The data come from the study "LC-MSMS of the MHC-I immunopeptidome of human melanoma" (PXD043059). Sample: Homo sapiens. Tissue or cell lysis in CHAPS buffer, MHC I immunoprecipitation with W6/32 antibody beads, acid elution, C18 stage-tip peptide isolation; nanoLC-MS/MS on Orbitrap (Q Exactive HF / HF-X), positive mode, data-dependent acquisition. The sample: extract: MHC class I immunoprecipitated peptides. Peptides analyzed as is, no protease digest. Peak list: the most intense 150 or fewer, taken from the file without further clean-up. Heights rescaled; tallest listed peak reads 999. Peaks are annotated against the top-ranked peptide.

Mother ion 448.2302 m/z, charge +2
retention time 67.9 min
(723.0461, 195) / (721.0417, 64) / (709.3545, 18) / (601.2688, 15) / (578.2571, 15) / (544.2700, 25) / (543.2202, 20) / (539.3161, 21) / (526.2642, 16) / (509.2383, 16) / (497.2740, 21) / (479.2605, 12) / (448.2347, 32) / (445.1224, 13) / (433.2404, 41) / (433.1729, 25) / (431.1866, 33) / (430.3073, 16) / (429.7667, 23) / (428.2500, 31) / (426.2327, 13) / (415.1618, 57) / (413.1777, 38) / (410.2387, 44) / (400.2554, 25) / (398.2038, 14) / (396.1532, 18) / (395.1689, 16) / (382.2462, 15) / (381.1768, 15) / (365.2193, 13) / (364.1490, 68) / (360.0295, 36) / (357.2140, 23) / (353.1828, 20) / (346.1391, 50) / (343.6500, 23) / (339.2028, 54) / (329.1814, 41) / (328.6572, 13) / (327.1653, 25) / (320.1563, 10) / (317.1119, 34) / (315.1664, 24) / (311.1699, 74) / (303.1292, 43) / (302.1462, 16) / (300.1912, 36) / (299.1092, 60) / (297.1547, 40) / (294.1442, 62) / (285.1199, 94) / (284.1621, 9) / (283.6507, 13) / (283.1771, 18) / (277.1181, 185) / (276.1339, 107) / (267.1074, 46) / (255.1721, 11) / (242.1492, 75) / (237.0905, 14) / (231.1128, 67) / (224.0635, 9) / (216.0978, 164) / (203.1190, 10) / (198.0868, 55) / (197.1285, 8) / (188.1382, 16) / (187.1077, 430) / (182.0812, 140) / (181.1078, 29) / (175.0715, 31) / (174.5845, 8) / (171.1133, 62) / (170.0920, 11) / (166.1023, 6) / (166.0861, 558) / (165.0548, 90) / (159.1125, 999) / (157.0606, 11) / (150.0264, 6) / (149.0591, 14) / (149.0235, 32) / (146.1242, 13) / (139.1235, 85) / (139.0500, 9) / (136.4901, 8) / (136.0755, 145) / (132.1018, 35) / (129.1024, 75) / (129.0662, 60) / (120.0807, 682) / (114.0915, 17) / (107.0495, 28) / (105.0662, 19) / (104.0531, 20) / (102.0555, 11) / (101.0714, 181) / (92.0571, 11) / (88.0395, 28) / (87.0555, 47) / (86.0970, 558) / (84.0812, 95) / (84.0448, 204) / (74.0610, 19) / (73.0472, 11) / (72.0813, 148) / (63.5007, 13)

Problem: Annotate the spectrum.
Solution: 159.11 is a2 | 120.08 is imm(F) | 86.10 is imm(L/I) | 166.09 is y1 | 187.11 is b2 | 84.04 is imm(Q-NH3) | 277.12 is y2-NH3 | 101.07 is imm(Q) | 216.10 is SQ internal | 72.08 is imm(V) | 276.13 is y2-H2O | 285.12 is SSQ-H2O internal | 242.15 is IGA internal | 364.15 is y3-NH3 | 171.11 is IG internal | 294.14 is y2 | 129.07 is GA internal | 198.09 is SQ-H2O internal | 339.20 is b4-H2O | 410.24 is b5-H2O | 303.13 is SSQ internal | 329.18 is IGAS internal | 300.19 is b3 | 428.25 is b5 | 175.07 is SS internal | 400.26 is a5 | 357.21 is b4 | 497.27 is b6-H2O | 709.35 is y7 | 381.18 is y3 | 578.26 is y6-H2O | 157.06 is SS-H2O internal

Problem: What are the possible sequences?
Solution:
  SVIGASSQF [high]